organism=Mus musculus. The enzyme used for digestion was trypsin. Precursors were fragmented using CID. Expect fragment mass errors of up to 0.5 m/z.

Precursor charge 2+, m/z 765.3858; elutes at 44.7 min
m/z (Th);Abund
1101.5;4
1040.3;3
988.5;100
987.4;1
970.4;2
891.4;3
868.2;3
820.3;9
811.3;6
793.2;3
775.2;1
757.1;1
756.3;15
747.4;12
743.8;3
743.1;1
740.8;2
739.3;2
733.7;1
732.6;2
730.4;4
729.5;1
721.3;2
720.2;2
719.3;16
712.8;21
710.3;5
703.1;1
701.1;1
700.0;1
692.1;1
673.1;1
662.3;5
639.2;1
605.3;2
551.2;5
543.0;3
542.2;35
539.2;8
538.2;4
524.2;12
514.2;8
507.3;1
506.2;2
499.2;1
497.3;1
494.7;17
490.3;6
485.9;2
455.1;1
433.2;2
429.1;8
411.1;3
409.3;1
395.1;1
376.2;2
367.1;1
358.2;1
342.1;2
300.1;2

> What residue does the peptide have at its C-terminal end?
Lysine (K).

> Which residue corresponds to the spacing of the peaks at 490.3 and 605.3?
The distance between the peaks is 115.0, which fits the residue mass of aspartate (D), 115.0.

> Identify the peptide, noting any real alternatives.
SPDELPATGGDGGK(tmt)
P(correct): 0.99
Could also be: none found

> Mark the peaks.
m/z 490.3: y3
m/z 605.3: y4
m/z 662.3: y5
m/z 719.3: y6
m/z 820.3: y7
m/z 891.4: y8
m/z 988.5: y9
m/z 494.7: y9++
m/z 1101.5: y10
m/z 551.2: y10++
m/z 429.1: b4
m/z 542.2: b5
m/z 710.3: b7
m/z 811.3: b8
m/z 1040.3: b11
m/z 970.4: y9-H2O
m/z 712.8: y13-H2O++
m/z 411.1: b4-H2O
m/z 524.2: b5-H2O
m/z 793.2: b8-H2O
m/z 514.2: a5
m/z 756.3: prec-H2O++
m/z 543.0: b5 isotope
m/z 720.2: y6 isotope

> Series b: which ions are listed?
b4, b5, b7, b8 and b11.

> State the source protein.
Protein diaphanous homolog 1 (Diaph1, O08808), residues 22 to 35.

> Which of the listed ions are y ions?
y3, y4, y5, y6, y7, y8, y9 and y10.